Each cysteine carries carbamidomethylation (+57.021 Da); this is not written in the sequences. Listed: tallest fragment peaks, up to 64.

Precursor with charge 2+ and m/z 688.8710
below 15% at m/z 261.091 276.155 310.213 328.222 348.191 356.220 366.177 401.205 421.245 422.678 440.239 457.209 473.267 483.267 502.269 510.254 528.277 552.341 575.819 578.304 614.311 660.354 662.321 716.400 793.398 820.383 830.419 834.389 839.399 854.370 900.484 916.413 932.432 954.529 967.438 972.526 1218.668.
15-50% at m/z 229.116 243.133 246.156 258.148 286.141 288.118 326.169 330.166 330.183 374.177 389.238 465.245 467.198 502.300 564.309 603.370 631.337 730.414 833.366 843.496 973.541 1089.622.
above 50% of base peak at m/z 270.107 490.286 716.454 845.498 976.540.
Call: ASELMELLTLEK
Certainty: 0.99
Mods: none | Chemical formula: C60H105N13O21S | Precursor neutral mass: 1375.727 Da | Stretches of unproven order: A1-S2, E11-K12
Fragment matches: 276.155 y2, 389.238 y3, 490.286 y4, 603.370 y5, 716.454 y6, 845.498 y7, 976.540 y8, 1089.622 y9, 1218.668 y10, 288.118 b3, 401.205 b4, 270.107 b3-H2O, 243.133 internal-EL, 261.091 internal-ME, 310.213 internal-LLT-H2O, 328.222 internal-LLT, 330.166 internal-SEL, 356.220 internal-ELL, 374.177 internal-ELM

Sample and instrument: The sample material stems from Arabidopsis thaliana. Sample details: extract: IgG bead affinity purification, in-gel tryptic digest. The sample was digested using trypsin. The data come from maXis.